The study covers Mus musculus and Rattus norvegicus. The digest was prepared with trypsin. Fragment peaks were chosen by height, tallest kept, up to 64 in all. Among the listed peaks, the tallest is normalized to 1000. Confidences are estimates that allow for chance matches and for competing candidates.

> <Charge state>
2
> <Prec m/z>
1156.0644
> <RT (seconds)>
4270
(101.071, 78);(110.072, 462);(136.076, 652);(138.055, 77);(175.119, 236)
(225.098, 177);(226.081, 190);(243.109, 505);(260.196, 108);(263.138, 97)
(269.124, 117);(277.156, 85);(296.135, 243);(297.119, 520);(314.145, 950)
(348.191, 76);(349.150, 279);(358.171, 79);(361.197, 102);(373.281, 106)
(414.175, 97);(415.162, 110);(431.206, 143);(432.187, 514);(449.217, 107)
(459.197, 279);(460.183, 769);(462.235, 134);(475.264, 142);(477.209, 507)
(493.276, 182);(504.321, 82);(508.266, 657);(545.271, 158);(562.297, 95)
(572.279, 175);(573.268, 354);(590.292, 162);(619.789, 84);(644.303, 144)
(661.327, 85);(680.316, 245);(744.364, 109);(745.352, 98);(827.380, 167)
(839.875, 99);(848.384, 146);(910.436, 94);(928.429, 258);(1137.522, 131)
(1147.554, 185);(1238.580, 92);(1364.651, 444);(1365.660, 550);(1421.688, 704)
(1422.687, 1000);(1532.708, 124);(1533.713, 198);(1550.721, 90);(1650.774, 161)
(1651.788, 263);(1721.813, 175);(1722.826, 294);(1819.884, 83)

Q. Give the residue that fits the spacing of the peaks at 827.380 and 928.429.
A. The peaks are 101.049 apart, matching threonine (T) with residue mass 101.048.

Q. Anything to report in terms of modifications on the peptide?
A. No, none.

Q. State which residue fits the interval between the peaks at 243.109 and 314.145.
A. A difference of 71.036 is observed; it matches alanine (A), residue mass 71.037.

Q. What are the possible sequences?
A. QNAYIATQGPLPETFGDFWR
Assignment confidence: very strong, 99%
Not ruled out: none

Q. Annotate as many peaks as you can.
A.
a1 101.071
immonium Y 136.076
y1 175.119
b2-H2O 225.098
b2-NH3 226.081
b2 243.109
int(YI) 277.156
b3-H2O 296.135
b3-NH3 297.119
b3 314.145
int(AYI) 348.191
int(NAY) 349.150
int(ATQG) 358.171
y2 361.197
b4-H2O 459.197
b4-NH3 460.183
int(NAYI) 462.235
b4 477.209
y3 508.266
a5 562.297
b5-H2O 572.279
b5-NH3 573.268
b5 590.292
b6-NH3 644.303
b6 661.327
y5 680.316
b7-H2O 744.364
b7-NH3 745.352
y6 827.380
y7 928.429
prec-NH3^2 1147.554
y11 1364.651
b13-H2O 1365.660
y12 1421.688
y12 isotope 1422.687
y13-NH3 1532.708
y13-NH3 isotope 1533.713
y14 1650.774
y14 isotope 1651.788
y15 1721.813
y15 isotope 1722.826

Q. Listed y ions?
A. y1, y2, y3, y5, y6, y7, y11, y12, y14 and y15.

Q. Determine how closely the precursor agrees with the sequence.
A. The m/z calculates to 1156.0607, so the error is +3.2 ppm.